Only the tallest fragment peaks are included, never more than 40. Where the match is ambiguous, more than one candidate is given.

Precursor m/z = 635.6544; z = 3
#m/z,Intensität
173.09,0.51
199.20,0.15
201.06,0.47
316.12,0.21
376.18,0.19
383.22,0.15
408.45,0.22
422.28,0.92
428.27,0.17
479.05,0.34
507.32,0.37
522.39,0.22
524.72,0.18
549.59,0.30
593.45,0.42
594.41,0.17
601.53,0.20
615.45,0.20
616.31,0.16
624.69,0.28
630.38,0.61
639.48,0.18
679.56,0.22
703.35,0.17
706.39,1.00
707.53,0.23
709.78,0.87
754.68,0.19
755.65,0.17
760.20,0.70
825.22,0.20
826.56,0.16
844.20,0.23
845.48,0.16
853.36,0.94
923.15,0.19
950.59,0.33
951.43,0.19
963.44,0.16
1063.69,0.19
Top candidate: AEGETGLATLHALEEAHR
Est. probability: 0.90
Other contenders: -
Modifications: none
Calculated mass: 1903.9388 Da
Precursor mass error: +1.3 ppm
Intensity explained: 36%
Cleavages seen: 6 of 17
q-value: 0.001
Precursor neutral mass: 1903.941 Da
Fragment assignments:
173.09: a2+
201.06: b2+
383.22: y3+
507.32: y14+++
615.45: y11-H2O++
624.69: y11++
709.78: y13++
760.20: y14++
825.22: y7+
853.36: y16++

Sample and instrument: Sample source (organism): Methylorubrum extorquens PA1. Experimental condition: strain: PA1; material: bacterial cells. Digested with trypsin. Note that the data were acquired on Orbitrap Fusion with HCD fragmentation. Expect fragment mass errors of up to 0.5 m/z.